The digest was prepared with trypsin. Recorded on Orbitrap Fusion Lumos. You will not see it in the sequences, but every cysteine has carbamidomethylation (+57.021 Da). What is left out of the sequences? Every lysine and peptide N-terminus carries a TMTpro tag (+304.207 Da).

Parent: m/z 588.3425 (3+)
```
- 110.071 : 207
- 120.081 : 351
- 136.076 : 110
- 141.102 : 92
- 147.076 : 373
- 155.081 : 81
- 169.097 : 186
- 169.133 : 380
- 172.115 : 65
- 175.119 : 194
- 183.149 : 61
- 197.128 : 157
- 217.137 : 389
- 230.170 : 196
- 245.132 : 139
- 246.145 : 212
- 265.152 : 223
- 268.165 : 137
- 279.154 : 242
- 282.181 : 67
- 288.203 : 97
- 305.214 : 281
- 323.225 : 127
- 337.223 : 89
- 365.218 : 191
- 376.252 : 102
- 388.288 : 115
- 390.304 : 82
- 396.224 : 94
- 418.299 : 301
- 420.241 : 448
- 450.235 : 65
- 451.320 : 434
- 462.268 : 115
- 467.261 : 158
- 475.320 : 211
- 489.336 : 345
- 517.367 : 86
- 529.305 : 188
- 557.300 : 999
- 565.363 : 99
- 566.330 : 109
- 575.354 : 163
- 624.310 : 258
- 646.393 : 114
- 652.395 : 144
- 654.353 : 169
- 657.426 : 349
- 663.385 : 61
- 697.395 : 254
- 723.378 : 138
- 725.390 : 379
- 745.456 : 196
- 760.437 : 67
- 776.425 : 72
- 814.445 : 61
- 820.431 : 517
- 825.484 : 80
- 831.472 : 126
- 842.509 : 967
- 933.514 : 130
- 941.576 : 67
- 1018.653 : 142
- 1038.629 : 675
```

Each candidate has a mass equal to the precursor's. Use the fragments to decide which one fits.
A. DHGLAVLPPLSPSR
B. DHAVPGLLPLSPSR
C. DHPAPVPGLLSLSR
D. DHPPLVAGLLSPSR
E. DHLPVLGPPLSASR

Which one? C, DHPAPVPGLLSLSR. The b and y ion matches total 5 for A, 4 for B, 12 for C, 6 for D and 4 for E.

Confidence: very high, 99%
Annotated peaks: 175.119 is y1, 462.268 is y4, 575.354 is y5, 745.456 is y7, 842.509 is y8, 941.576 is y9, 1038.629 is y10, 420.241 is b1, 557.300 is b2, 279.154 is b2^2+, 654.353 is b3, 725.390 is b4, 825.484 is y8-17, 663.385 is y13-18^2+, 529.305 is a2, 697.395 is a4, 268.165 is int(APV), 365.218 is int(PAPV), 110.071 is immonium H, 305.214 is whole tag